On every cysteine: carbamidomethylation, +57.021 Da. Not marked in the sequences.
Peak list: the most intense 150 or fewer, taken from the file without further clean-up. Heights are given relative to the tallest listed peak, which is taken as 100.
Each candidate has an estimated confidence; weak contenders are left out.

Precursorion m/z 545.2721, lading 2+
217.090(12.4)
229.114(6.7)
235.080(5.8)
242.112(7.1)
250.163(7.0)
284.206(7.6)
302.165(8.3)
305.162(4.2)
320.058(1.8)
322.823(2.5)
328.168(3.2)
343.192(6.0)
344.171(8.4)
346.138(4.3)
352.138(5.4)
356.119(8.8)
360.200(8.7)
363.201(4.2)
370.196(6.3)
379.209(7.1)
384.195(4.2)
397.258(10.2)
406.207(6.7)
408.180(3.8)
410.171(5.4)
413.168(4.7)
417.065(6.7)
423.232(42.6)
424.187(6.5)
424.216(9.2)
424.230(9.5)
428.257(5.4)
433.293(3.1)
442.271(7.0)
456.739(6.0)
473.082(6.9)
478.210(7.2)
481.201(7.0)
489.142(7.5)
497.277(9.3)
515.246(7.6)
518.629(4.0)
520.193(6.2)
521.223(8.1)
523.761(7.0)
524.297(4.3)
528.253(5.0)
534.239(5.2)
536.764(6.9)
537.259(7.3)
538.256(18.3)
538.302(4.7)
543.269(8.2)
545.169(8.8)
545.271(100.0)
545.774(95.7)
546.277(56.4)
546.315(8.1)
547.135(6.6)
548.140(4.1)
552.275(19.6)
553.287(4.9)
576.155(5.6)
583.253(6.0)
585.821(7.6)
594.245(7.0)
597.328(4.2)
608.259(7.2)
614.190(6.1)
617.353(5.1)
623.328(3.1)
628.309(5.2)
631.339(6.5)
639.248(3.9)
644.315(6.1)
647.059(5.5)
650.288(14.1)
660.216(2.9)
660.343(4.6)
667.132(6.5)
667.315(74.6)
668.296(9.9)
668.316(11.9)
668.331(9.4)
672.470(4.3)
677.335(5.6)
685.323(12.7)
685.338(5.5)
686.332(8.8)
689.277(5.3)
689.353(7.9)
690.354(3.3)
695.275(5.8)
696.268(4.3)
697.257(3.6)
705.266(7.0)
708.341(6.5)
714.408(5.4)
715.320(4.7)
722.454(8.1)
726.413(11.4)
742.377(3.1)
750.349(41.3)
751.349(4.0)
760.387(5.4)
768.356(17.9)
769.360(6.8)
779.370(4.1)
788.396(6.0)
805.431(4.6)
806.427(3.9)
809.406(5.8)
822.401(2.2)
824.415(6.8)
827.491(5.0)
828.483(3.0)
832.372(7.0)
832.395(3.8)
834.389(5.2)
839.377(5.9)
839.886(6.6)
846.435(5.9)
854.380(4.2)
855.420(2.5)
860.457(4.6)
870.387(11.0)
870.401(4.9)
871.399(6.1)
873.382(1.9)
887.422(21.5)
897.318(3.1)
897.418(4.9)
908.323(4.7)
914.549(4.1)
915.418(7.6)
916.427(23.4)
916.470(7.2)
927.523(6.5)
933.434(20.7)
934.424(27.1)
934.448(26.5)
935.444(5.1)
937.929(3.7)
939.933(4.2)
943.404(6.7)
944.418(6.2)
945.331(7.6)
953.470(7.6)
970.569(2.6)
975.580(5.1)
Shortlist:
* RTFFDTFR, probability 0.99
Modified residues: none
Monoisotopic mass: 1088.5403 Da
Precursor mass error: -9.8 ppm
Intensity explained: 43%
Backbone bonds with an ion: 7 of 7
Residues whose order the peaks leave open: none
What each peak is: 423.232 y3, 538.256 y4, 685.338 y5, 832.395 y6, 933.434 y7, 552.275 b4, 667.315 b5, 768.356 b6, 915.418 b7, 305.162 y2-NH3, 406.207 y3-NH3, 521.223 y4-NH3, 668.296 y5-NH3, 408.180 y6-NH3²⁺, 916.427 y7-NH3, 650.288 b5-NH3, 750.349 b6-H2O, 897.418 b7-H2O, 536.764 p-NH3²⁺, 545.271 p²⁺, 545.774 p²⁺ M+1, 546.277 p²⁺ M+2, 668.316 b5 M+1, 751.349 b6-H2O M+1, 769.360 b6 M+1

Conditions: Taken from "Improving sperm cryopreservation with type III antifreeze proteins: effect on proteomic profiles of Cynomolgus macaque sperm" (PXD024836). enzyme=trypsin. Instrument for these spectra: timsTOF Pro.